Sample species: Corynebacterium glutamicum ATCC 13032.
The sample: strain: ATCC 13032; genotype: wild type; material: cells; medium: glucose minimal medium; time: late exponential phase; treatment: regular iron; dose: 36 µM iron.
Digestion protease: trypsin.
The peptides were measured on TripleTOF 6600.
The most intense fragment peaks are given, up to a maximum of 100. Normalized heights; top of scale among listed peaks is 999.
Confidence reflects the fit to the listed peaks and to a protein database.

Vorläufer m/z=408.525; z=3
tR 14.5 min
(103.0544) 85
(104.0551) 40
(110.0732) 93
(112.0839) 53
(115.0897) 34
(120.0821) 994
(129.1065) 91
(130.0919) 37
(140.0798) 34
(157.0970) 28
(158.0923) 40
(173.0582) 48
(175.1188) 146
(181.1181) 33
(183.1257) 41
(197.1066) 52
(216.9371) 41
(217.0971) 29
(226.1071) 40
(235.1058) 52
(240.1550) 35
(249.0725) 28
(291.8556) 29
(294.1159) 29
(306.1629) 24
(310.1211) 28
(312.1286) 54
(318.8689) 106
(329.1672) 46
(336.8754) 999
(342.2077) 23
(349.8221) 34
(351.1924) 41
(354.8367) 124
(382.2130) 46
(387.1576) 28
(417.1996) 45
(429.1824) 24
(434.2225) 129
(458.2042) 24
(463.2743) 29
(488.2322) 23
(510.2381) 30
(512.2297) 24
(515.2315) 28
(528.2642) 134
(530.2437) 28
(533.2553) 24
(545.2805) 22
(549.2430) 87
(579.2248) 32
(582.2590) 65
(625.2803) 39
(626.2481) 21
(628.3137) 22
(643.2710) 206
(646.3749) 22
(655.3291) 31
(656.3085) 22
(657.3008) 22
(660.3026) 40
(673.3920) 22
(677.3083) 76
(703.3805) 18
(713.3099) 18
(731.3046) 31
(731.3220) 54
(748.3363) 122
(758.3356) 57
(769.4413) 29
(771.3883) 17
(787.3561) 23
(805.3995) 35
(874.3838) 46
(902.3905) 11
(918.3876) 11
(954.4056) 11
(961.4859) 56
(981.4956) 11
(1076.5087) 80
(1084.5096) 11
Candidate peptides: {"FDGRAQDQMR": 0.99}
PTMs: none
Calculated mass: 1222.5513 Da
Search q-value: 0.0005
Protein match: Ribonuclease PH (rph, Q8NMR4)
Species: Corynebacterium glutamicum
Precursor neutral mass: 1222.553 Da
Annotated peaks:
* 175.1188 = y1
* 306.1629 = y2
* 434.2225 = y3
* 549.2430 = y4
* 677.3083 = y5
* 748.3363 = y6
* 961.4859 = y8
* 1076.5087 = y9
* 158.0923 = y1-17
* 417.1996 = y3-17
* 731.3220 = y6-17
* 530.2437 = b5-17
* 657.3008 = b6-18
* 329.1672 = b6-18^2+
* 387.1576 = b7-17^2+
* 235.1058 = a2
* 104.0551 = imm M
* 120.0821 = imm F